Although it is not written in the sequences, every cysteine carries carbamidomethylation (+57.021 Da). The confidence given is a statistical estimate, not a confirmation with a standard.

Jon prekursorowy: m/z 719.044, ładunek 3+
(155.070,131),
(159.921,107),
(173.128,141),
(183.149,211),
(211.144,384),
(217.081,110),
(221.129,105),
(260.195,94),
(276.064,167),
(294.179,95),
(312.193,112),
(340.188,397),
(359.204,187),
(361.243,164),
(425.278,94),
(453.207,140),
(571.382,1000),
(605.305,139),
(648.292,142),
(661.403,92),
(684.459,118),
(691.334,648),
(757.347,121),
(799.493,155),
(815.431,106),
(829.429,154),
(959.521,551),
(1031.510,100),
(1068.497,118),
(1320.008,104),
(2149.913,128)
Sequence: ESVHLGPLDTFCDIPLTIK
Probability correct: 0.90
Lower-ranked matches: none
Matched intensity: 58%
Protein match: Pappalysin-2 (PAPPA2, Q9BXP8)
Position in protein: 992-1010
Order not shown by the fragments: E1-S2, V3-H4, L5-F11, P15-L16, I18-K19
Peak identities:
(155.070,131) none,
(159.921,107) none,
(173.128,141) none,
(183.149,211) int(PL-CO),
(211.144,384) int(PL),
(217.081,110) b2,
(221.129,105) none,
(260.195,94) y2,
(276.064,167) int(CD),
(294.179,95) int(PLT-H2O),
(312.193,112) int(PLT),
(340.188,397) none,
(359.204,187) none,
(361.243,164) y3,
(425.278,94) none,
(453.207,140) b4,
(571.382,1000) y5,
(605.305,139) b6-H2O,
(648.292,142) none,
(661.403,92) none,
(684.459,118) y6,
(691.334,648) none,
(757.347,121) none,
(799.493,155) y7,
(815.431,106) b8-H2O,
(829.429,154) none,
(959.521,551) y8,
(1031.510,100) b10-H2O,
(1068.497,118) none,
(1320.008,104) none,
(2149.913,128) none

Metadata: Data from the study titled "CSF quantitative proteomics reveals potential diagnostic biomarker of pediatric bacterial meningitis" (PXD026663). Organism(s): Homo sapiens. Recorded for this sample: material: cerebrospinal fluid. Enzymatic digestion was performed using trypsin. Instrument used: Q Exactive. Processing: isotope clusters collapsed and converted to charge 1; other peaks left as measured.